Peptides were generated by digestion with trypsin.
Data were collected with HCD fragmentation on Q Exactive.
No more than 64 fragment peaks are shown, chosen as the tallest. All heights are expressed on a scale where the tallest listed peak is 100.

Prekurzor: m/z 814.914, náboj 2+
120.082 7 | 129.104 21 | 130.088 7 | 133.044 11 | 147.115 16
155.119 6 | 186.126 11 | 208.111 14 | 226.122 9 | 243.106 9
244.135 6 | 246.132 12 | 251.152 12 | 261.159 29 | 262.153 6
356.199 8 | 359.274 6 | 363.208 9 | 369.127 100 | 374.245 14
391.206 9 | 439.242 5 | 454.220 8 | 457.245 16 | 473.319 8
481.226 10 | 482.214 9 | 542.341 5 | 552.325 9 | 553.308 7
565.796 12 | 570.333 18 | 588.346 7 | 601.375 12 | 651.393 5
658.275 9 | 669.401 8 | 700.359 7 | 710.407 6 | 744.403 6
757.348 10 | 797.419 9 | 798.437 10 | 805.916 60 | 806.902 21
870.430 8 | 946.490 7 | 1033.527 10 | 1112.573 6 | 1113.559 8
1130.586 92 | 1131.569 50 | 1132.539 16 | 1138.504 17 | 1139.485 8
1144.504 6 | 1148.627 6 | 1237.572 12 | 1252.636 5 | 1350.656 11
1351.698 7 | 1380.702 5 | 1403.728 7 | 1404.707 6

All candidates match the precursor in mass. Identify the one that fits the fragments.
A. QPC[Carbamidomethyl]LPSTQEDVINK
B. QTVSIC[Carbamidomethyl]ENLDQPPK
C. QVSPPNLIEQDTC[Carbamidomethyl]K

Choice A, QPC[Carbamidomethyl]LPSTQEDVINK.

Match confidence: confident
Matched peaks: 369.13 -> b3-NH3 | 1130.59 -> y10 | 261.16 -> y2 | 129.10 -> y1-H2O | 570.33 -> y5-H2O | 1138.50 -> b10-H2O | 147.12 -> y1 | 208.11 -> b2-H2O | 374.25 -> y3 | 565.80 -> y10++ | 1237.57 -> b11-H2O | 133.04 -> immonium C(cam) | 1350.66 -> b12-H2O | 1033.53 -> y9 | 481.23 -> b4-H2O | 226.12 -> b2 | 658.28 -> int. PSTQED | 482.21 -> b4-NH3 | 1113.56 -> y10-NH3 | 473.32 -> y4 | 1139.49 -> b10-NH3 | 700.36 -> y6-NH3 | 130.09 -> y1-NH3 | 588.35 -> y5 | 946.49 -> y8 | 244.14 -> y2-NH3 | 1112.57 -> y10-H2O